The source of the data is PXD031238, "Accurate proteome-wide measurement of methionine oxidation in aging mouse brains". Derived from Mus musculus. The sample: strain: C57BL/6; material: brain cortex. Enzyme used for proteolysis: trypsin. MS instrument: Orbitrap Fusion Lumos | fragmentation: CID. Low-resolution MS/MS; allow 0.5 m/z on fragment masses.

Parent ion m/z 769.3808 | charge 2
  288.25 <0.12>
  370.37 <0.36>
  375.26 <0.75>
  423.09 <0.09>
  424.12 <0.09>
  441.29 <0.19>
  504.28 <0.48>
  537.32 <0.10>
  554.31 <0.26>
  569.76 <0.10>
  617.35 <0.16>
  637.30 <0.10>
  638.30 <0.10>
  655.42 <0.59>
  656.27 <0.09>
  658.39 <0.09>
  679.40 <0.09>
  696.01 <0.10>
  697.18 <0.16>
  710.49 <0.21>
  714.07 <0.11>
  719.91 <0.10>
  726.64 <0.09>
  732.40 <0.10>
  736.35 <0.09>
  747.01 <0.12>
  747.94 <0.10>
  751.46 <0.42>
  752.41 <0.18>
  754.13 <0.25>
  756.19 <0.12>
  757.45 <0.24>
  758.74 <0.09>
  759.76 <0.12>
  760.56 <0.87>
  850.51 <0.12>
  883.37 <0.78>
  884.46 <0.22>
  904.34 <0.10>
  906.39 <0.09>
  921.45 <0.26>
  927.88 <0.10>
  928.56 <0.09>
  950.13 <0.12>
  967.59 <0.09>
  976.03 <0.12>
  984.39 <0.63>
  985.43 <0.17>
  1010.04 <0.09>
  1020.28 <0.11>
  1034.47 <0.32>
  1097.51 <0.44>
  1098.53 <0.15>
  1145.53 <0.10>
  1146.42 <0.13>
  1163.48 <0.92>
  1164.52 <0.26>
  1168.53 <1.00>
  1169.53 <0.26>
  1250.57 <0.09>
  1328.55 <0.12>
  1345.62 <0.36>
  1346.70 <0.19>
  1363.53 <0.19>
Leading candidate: QLQALTC[Trioxidation]DLESLR
Posterior probability: 90%
Molecular formula: C62H108N18O25S
Monoisotopic mass: 1536.7454 Da
Matched intensity: 74%
Bond coverage: 10 of 12
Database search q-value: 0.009
Source protein: Glial fibrillary acidic protein (Gfap, P03995)
Order not fixed by the main ion series: Q1-Q3
Fragment matches: 288.25 [y2], 370.37 [b3], 375.26 [y3], 424.12 [b4-NH3], 441.29 [b4], 504.28 [y4], 537.32 [b5-NH3], 554.31 [b5], 617.35 [y5], 637.30 [b6-H2O], 638.30 [b6-NH3], 655.42 [b6], 656.27 [b6+i], 732.40 [y6], 760.56 [precursor-H2O^2], 883.37 [y7], 884.46 [y7+i], 904.34 [b8-NH3], 921.45 [b8], 984.39 [y8], 985.43 [y8+i], 1034.47 [b9], 1097.51 [y9], 1098.53 [y9+i], 1145.53 [b10-H2O], 1146.42 [b10-NH3], 1163.48 [b10], 1164.52 [b10+i], 1168.53 [y10], 1169.53 [y10+i], 1250.57 [b11], 1345.62 [b12-H2O], 1346.70 [b12-H2O+i], 1363.53 [b12]